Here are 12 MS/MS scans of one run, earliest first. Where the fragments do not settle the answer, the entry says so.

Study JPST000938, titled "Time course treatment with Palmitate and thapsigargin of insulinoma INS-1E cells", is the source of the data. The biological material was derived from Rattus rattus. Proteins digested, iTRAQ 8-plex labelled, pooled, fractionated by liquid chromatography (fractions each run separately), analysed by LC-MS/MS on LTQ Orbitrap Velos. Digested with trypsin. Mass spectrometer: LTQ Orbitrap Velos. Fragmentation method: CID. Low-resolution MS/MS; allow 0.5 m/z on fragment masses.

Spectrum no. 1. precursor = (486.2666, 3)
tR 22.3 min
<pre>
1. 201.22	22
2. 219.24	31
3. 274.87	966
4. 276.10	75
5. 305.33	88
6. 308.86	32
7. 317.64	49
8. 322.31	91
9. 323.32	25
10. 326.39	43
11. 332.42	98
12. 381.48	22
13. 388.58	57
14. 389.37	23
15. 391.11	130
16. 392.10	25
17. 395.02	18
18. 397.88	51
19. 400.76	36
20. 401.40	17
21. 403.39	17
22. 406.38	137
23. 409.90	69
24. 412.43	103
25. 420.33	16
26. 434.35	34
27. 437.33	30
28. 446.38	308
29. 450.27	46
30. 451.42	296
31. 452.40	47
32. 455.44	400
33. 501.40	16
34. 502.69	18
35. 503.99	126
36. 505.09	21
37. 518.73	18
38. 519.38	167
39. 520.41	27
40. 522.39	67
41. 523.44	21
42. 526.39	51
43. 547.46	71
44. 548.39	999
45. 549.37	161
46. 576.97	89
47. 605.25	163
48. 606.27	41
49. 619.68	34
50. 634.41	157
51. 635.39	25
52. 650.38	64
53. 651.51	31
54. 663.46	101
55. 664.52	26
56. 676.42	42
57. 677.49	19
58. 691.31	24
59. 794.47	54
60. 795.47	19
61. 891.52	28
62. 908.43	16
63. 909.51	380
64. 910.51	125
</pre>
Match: [iTRAQ8plex]-TLDC[Carbamidomethyl]DPK[iTRAQ8plex]
Estimated confidence: 99%
Mods: an iTRAQ 8-plex tag on the N-terminus, carbamidomethylation on C4 and an iTRAQ 8-plex tag on K7
Annotated peaks: 548.39 -> y2, 274.87 -> y2++, 455.44 -> b5++, 909.51 -> b5, 446.38 -> b5-H2O++, 451.42 -> y1, 519.38 -> b2, 549.37 -> y2 iso1, 634.41 -> b3, 406.38 -> b1, 503.99 -> b6++, 910.51 -> b5 iso1, 412.43 -> y4++, 663.46 -> y3, 332.42 -> y3++, 794.47 -> b4, 397.88 -> b4++, 526.39 -> y6++, 452.40 -> y1 iso1, 434.35 -> y1-NH3, 891.52 -> b5-H2O, 520.41 -> b2 iso1, 664.52 -> y3 iso1, 635.39 -> b3 iso1, 795.47 -> b4 iso1

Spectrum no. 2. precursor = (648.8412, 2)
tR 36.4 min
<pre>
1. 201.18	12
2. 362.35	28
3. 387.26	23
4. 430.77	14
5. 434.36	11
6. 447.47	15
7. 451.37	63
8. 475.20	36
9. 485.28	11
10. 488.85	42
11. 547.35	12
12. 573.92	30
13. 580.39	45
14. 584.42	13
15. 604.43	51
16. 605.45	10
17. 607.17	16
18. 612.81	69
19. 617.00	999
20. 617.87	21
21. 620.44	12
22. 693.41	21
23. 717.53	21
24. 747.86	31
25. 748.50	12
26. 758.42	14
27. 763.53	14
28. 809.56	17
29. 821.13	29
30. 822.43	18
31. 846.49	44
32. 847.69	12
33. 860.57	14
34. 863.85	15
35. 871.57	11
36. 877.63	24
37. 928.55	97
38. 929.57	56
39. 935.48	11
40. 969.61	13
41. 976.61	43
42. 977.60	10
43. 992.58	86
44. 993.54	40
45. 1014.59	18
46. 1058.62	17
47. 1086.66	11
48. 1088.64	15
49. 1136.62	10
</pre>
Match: [iTRAQ8plex]-GLEIEM[Oxidation]ER
Estimated confidence: 90%
Mods: an iTRAQ 8-plex tag on the N-terminus and oxidation on M6
Annotated peaks: 451.37 -> y3, 604.43 -> b3, 580.39 -> y4, 846.49 -> b5, 976.61 -> b6-NH3, 993.54 -> b6, 362.35 -> b1, 717.53 -> b4, 693.41 -> y5, 847.69 -> b5 iso1, 605.45 -> b3 iso1, 977.60 -> b6-NH3 iso1

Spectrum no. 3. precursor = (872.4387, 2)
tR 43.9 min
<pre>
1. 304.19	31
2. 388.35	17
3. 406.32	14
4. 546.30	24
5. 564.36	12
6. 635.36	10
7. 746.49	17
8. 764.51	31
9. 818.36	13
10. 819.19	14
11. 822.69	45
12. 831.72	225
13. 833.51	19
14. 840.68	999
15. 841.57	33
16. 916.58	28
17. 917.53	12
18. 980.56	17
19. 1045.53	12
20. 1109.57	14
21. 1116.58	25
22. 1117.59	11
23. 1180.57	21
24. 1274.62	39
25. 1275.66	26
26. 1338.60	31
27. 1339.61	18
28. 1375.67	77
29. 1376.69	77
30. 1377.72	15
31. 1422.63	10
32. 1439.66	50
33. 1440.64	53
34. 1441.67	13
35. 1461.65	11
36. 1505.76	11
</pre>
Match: [iTRAQ8plex]-TGTAEM[Oxidation]SSILEER
Estimated confidence: 90%
Mods: an iTRAQ 8-plex tag on the N-terminus and oxidation on M6
Annotated peaks: 1440.64 -> b11, 1338.60 -> y12, 764.51 -> b5, 304.19 -> y2, 1339.61 -> y12 iso1, 406.32 -> b1, 1441.67 -> b11 iso1, 564.36 -> b3, 635.36 -> b4

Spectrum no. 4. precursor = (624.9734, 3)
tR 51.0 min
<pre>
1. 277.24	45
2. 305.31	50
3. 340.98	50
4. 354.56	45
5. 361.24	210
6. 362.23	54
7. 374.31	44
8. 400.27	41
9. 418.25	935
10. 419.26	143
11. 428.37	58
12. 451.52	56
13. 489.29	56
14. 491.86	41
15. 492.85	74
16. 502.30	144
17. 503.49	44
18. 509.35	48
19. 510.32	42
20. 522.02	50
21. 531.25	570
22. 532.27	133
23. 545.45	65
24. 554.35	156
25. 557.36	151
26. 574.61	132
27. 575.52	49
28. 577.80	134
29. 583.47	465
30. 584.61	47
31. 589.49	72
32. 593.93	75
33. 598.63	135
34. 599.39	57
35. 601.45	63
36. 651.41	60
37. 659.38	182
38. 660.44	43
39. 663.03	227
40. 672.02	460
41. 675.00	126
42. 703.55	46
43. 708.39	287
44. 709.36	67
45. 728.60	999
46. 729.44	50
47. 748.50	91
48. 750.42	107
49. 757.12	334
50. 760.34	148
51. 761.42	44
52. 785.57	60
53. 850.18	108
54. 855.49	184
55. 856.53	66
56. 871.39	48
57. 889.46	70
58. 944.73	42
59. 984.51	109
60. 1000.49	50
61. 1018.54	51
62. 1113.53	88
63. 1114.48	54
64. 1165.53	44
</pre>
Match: no confident match

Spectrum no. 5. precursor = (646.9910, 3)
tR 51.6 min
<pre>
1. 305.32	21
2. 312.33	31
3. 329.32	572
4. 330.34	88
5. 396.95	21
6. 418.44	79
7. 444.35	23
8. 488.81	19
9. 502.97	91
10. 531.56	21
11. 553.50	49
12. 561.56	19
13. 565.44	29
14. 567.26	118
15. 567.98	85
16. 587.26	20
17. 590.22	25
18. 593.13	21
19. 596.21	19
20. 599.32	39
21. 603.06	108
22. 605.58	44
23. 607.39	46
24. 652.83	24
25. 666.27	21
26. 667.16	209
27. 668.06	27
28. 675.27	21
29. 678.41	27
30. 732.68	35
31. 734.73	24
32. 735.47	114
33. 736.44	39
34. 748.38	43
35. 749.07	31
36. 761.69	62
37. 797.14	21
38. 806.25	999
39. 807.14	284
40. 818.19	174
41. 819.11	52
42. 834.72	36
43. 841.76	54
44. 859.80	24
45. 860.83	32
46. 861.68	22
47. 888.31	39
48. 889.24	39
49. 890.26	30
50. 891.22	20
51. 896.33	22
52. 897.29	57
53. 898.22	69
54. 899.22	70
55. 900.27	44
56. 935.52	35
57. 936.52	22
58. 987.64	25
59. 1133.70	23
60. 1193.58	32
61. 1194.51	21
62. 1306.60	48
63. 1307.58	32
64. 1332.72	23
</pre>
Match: none found

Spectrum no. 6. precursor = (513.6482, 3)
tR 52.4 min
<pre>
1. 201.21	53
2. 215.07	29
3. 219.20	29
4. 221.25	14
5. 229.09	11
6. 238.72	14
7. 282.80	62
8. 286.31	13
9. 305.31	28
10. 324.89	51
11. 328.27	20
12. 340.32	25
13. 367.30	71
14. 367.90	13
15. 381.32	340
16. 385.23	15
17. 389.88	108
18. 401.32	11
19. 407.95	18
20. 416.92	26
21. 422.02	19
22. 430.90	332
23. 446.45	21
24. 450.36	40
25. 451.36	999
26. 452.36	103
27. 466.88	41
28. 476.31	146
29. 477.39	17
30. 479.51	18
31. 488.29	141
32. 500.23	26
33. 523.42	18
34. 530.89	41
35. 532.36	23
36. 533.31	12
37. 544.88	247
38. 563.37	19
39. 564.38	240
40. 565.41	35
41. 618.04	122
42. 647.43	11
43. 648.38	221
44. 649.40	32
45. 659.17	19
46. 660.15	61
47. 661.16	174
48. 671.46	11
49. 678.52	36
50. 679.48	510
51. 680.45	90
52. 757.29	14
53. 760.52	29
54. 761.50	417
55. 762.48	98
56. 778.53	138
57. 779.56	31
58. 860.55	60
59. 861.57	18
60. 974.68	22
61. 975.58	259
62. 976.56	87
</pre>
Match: [iTRAQ8plex]-NNDLTLLK[iTRAQ8plex]
Estimated confidence: 35%
Not ruled out: [iTRAQ8plex]-NNDITLLK[iTRAQ8plex], 35%
The I/L forms fit the peaks equally well.
Annotated peaks for the leading candidate: 451.36 -> y1, 761.50 -> b4, 381.32 -> b4++, 975.58 -> b6, 544.88 -> b7++, 564.38 -> y2, 648.38 -> b3, 488.29 -> b6++, 778.53 -> y4, 389.88 -> y4++, 452.36 -> y1 iso1, 762.48 -> b4 iso1, 976.56 -> b6 iso1, 282.80 -> y2++, 565.41 -> y2 iso1, 649.40 -> b3 iso1, 779.56 -> y4 iso1, 760.52 -> y4-H2O, 446.45 -> y5++

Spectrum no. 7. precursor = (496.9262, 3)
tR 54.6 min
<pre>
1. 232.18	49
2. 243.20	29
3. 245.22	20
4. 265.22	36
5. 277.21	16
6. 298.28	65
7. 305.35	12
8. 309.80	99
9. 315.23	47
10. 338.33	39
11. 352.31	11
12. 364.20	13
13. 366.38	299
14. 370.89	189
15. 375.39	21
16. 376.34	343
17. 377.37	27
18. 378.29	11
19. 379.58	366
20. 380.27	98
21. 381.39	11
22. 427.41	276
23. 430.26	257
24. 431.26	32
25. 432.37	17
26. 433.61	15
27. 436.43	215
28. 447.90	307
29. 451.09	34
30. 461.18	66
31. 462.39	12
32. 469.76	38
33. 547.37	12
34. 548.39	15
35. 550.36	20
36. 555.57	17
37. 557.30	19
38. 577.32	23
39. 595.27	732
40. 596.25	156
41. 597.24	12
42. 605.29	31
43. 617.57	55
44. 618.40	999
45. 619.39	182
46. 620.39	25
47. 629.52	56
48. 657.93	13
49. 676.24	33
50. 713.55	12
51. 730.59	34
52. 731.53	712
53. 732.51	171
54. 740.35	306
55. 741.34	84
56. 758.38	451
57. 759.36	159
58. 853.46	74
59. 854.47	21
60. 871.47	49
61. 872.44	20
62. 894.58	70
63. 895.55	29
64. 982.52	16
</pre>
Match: [iTRAQ8plex]-AIEIYTDM[Oxidation]GR
Estimated confidence: 99%
Mods: an iTRAQ 8-plex tag on the N-terminus and oxidation on M8
Annotated peaks: 618.40 -> b3, 595.27 -> y5, 731.53 -> b4, 758.38 -> y6, 379.58 -> y6++, 376.34 -> b1, 447.90 -> b5++, 366.38 -> b4++, 427.41 -> y7-H2O++, 436.43 -> y7++, 370.89 -> y6-H2O++, 619.39 -> b3 iso1, 732.51 -> b4 iso1, 759.36 -> y6 iso1, 596.25 -> y5 iso1, 309.80 -> b3++, 853.46 -> y7-H2O, 894.58 -> b5, 298.28 -> y5++, 629.52 -> b8++, 232.18 -> y2, 871.47 -> y7, 895.55 -> b5 iso1, 377.37 -> b1 iso1, 577.32 -> y5-H2O, 872.44 -> y7 iso1

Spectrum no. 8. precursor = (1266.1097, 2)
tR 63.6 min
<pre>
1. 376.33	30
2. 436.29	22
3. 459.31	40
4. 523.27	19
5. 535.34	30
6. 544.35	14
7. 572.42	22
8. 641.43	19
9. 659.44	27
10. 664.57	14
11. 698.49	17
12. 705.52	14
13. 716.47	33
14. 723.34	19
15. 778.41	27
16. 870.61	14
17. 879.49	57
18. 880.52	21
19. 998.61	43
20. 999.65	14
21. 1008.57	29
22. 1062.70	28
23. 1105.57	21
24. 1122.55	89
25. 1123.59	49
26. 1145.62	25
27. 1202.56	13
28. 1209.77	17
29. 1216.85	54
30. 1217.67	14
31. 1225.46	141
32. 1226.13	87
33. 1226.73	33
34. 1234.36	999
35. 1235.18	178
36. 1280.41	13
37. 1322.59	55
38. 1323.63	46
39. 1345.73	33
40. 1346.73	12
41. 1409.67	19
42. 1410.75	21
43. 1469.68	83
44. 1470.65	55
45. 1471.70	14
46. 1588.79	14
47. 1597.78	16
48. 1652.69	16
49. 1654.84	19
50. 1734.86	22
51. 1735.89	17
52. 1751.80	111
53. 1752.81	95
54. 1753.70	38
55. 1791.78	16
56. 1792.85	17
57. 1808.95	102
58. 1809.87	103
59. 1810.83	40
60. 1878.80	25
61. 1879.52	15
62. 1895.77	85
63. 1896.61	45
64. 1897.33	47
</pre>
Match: [iTRAQ8plex]-AM[Oxidation]LSGPGQFAENETNEVNFR
Estimated confidence: 99%
Mods: an iTRAQ 8-plex tag on the N-terminus and oxidation on M2
Annotated peaks: 1751.80 -> y15, 1809.87 -> y16 iso1, 1808.95 -> y16, 1752.81 -> y15 iso1, 1122.55 -> y9, 1895.77 -> y17, 1469.68 -> y12, 879.49 -> y7, 1322.59 -> y11, 1470.65 -> y12 iso1, 1123.59 -> y9 iso1, 1323.63 -> y11 iso1, 1896.61 -> y17 iso1, 376.33 -> b1, 535.34 -> y4, 1008.57 -> y8, 1062.70 -> b8, 778.41 -> y6, 1878.80 -> y17-NH3, 1734.86 -> y15-NH3, 436.29 -> y3, 880.52 -> y7 iso1, 1105.57 -> y9-NH3, 1410.75 -> b11 iso1, 1409.67 -> b11, 523.27 -> b2

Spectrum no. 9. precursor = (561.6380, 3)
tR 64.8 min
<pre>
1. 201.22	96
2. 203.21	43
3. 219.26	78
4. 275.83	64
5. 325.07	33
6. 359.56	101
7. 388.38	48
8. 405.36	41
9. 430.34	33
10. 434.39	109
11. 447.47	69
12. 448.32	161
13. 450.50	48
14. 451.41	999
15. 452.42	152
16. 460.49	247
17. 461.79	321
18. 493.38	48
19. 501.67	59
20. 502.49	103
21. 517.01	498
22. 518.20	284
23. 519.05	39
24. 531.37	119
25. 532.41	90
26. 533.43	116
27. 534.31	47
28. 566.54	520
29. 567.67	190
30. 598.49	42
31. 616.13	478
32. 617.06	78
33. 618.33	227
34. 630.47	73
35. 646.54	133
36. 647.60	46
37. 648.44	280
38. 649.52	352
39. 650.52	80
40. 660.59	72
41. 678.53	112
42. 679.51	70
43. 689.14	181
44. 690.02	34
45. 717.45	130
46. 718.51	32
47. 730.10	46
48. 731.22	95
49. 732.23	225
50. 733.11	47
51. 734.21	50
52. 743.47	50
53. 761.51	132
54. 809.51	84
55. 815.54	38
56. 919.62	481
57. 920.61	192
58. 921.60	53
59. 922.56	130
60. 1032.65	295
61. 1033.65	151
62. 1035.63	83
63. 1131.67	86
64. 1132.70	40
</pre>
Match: [iTRAQ8plex]-EFNNLLVTGTDR
Estimated confidence: 90%
Mods: an iTRAQ 8-plex tag on the N-terminus
Annotated peaks: 461.79 -> b5++, 648.44 -> y6, 618.33 -> b8++, 448.32 -> y4, 761.51 -> y7, 922.56 -> b5, 531.37 -> y5-H2O, 678.53 -> b3-NH3, 434.39 -> b1, 809.51 -> b4, 1035.63 -> b6, 630.47 -> y6-H2O, 743.47 -> y7-H2O, 325.07 -> y6++, 430.34 -> y4-H2O

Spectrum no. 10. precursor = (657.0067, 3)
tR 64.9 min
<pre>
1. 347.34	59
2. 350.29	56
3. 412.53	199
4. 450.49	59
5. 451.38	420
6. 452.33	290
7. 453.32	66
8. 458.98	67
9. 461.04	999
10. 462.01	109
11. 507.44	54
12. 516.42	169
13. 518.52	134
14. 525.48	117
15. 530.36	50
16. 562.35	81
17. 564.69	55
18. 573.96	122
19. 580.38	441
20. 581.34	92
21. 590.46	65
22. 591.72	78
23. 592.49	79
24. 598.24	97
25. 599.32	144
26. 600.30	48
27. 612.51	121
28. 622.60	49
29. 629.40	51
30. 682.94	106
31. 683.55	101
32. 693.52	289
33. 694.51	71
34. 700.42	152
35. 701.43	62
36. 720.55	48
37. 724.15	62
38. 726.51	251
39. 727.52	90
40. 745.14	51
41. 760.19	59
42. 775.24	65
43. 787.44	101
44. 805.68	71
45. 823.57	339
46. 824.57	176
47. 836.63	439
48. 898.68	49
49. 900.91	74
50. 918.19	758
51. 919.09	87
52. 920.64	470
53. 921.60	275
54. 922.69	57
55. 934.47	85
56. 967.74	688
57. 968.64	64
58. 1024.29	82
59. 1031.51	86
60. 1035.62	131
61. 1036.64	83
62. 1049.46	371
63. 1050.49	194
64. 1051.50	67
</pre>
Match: [iTRAQ8plex]-M[Oxidation]FTSM[Oxidation]DPPPVELIR
Estimated confidence: 99%
Mods: an iTRAQ 8-plex tag on the N-terminus, oxidation on M1 and oxidation on M5
Annotated peaks: 461.04 -> y8++, 920.64 -> y8, 1049.46 -> b6, 823.57 -> y7, 921.60 -> y8 iso1, 726.51 -> y6, 412.53 -> y7++, 1050.49 -> b6 iso1, 824.57 -> y7 iso1, 700.42 -> b3, 599.32 -> b2, 518.52 -> y9++, 1035.62 -> y9, 573.96 -> b7++, 525.48 -> b6++, 787.44 -> b4, 727.52 -> y6 iso1, 1031.51 -> b6-H2O, 934.47 -> b5, 1036.64 -> y9 iso1, 701.43 -> b3 iso1, 629.40 -> y5, 530.36 -> y4, 600.30 -> b2 iso1, 720.55 -> b10++

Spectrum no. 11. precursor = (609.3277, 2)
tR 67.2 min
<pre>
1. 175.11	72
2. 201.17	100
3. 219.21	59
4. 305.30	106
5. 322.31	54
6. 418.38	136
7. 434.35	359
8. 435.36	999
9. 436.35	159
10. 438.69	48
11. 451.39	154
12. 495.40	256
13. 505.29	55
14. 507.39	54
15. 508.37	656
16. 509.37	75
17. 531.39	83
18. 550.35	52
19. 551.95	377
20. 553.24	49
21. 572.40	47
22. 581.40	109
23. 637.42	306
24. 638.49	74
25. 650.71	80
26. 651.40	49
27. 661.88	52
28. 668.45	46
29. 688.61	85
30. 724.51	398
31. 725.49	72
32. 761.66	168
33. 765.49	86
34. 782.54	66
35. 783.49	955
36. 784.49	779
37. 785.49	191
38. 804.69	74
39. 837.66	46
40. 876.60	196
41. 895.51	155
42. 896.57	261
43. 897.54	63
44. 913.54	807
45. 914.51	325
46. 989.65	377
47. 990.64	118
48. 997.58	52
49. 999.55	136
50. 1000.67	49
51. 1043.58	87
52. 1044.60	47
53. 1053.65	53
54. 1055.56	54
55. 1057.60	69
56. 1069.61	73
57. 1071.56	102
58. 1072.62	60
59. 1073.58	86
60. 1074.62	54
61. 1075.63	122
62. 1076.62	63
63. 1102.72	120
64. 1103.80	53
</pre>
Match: [iTRAQ8plex]-EFSDIFR
Estimated confidence: 90%
Mods: an iTRAQ 8-plex tag on the N-terminus
Annotated peaks: 435.36 -> y3, 783.49 -> b4, 784.49 -> y6, 434.35 -> b1, 637.42 -> y5, 896.57 -> b5, 785.49 -> y6 iso1, 436.35 -> y3 iso1, 418.38 -> y3-NH3, 581.40 -> b2, 305.30 -> y2-NH3, 1043.58 -> b6, 765.49 -> b4-H2O, 638.49 -> y5 iso1, 175.11 -> y1, 897.54 -> b5 iso1, 322.31 -> y2, 550.35 -> y4, 651.40 -> b3-NH3, 1044.60 -> b6 iso1, 668.45 -> b3

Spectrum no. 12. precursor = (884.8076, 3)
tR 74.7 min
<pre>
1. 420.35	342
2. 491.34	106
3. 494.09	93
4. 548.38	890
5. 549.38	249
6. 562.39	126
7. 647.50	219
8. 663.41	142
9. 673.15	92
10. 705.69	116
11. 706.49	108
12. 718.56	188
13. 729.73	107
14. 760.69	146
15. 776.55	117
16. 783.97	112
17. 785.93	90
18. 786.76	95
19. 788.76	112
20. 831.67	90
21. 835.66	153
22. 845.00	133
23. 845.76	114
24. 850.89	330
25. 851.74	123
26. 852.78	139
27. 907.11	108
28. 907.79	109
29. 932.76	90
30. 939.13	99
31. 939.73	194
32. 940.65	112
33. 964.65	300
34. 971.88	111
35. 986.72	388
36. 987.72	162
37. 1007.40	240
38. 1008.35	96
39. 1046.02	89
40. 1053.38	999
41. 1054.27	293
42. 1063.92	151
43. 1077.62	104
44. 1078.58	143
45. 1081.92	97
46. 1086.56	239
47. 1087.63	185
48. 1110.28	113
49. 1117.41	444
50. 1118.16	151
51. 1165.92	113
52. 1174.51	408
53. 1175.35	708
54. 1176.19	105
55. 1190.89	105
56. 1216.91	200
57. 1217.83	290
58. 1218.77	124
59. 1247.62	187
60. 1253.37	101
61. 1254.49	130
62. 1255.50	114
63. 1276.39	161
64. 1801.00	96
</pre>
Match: [iTRAQ8plex]-DAASGEEIGK[iTRAQ8plex]FYLDLYPR
Estimated confidence: 99%
Mods: an iTRAQ 8-plex tag on the N-terminus and an iTRAQ 8-plex tag on K10
Annotated peaks: 1053.38 -> b14++, 548.38 -> y4, 1117.41 -> y17++, 986.72 -> b13-H2O++, 420.35 -> b1, 964.65 -> b7, 549.38 -> y4 iso1, 1086.56 -> y8, 939.73 -> y7, 1087.63 -> y8 iso1, 835.66 -> b6, 663.41 -> y5, 845.00 -> y11++, 562.39 -> b3, 776.55 -> y6, 783.97 -> b10++, 940.65 -> y7 iso1, 788.76 -> y10++, 491.34 -> b2, 1077.62 -> b8, 939.13 -> b12++, 1081.92 -> y16++, 1046.02 -> y15++